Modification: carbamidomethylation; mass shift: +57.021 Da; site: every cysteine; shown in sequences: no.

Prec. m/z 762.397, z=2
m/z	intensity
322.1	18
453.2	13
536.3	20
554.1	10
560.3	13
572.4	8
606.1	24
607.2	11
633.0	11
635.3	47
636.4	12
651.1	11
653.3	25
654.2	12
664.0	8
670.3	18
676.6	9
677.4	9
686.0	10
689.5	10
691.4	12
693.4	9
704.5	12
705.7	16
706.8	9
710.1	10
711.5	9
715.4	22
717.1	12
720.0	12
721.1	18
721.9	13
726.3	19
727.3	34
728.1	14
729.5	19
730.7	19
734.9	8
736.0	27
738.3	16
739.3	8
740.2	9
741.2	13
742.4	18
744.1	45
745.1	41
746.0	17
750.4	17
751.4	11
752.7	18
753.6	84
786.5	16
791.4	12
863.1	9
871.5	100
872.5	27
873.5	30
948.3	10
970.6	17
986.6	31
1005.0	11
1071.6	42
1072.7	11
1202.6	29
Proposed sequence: [Acetyl]-AAHMTVPSDAQLIK
Confidence: 99%
Share of listed intensity explained: 40%; Bonds covered: 6 of 13; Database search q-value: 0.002; Neutral mass: 1522.779 Da
Peak labels:
y5: 572.4
y8 +PSD: 871.5
y9 +V: 970.6
y10 +T: 1071.6
y11 +M: 1202.6
b3 +[Acetyl]-AAH: 322.1
b4 +M: 453.2
b5 +T: 554.1
b6 +V: 653.3
b7 +P: 750.4
b5-H2O: 536.3
b6-H2O: 635.3
prec-H2O^2: 753.6
b6-H2O isotope: 636.4
b6 isotope: 654.2
y8 isotope: 872.5
y10 isotope: 1072.7

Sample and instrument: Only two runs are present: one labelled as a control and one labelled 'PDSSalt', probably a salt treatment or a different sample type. The peptides come from proteins digested with trypsin. Fragmentation technique: CID. Expect fragment mass errors of up to 0.5 m/z.